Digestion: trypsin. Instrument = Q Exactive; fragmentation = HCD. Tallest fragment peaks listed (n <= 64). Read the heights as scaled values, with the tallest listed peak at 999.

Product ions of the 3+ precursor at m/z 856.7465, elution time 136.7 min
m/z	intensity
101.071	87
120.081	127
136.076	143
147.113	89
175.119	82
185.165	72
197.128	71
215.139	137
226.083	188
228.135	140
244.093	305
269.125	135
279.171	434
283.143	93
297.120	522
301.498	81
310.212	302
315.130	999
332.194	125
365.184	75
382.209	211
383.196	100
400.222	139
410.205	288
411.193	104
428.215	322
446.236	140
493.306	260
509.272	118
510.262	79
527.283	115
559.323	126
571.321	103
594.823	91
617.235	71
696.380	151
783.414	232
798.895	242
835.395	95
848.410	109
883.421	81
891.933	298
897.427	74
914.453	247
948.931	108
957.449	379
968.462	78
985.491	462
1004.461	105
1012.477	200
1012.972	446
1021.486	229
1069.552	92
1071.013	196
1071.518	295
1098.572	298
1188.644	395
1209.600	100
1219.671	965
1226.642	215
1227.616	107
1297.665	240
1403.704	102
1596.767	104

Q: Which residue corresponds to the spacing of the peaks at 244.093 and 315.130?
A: Gap 71.037: alanine (A), residue mass 71.037.

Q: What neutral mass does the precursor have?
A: 2567.218 Da, i.e. (m/z − 1.00728) × 3.

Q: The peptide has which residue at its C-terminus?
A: Lysine, written K.

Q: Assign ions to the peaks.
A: b3 = 315.130, b3-H2O = 297.120, y9 = 985.491, y19-NH3^2+ = 1012.972, y18^2+ = 957.449, b4 = 428.215, b2 = 244.093, y17^2+ = 891.933, y10 = 1098.572, y20^2+ iso1 = 1071.518, b4-H2O = 410.205, y8 = 914.453, y15^2+ = 798.895, y12 = 1297.665, y7 = 783.414, y19^2+ = 1021.486, y11 = 1226.642, y19-H2O^2+ = 1012.477, y20^2+ = 1071.013, b2-H2O = 226.083, y6 = 696.380, internal-VQ = 228.135, y4 = 446.236, a4 = 400.222, y5 = 559.323, y3 = 332.194, b5-H2O = 509.272, b5 = 527.283, y18-NH3^2+ = 948.931, b4-NH3 = 411.193, y11-NH3 = 1209.600, y1 = 147.113, Imm-Q = 101.071, y17-NH3^2+ = 883.421, b5-NH3 = 510.262, y9-NH3 = 968.462, y8-NH3 = 897.427

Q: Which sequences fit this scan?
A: ENALVQMADGNQAQLAMSHLNGQK (prob. 99%)

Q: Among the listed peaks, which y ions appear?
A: y1, y3, y4, y5, y6, y7, y8, y9, y10, y11, y12, y15, y17, y18, y19 and y20.

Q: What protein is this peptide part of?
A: Polypyrimidine tract-binding protein 1 (PTBP1, A0A8V1ABY0, Gallus gallus), residues 404 to 427; number of other genes with the same peptide: 1.

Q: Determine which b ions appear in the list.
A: b2, b3, b4 and b5.

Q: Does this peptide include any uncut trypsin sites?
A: Zero missed sites.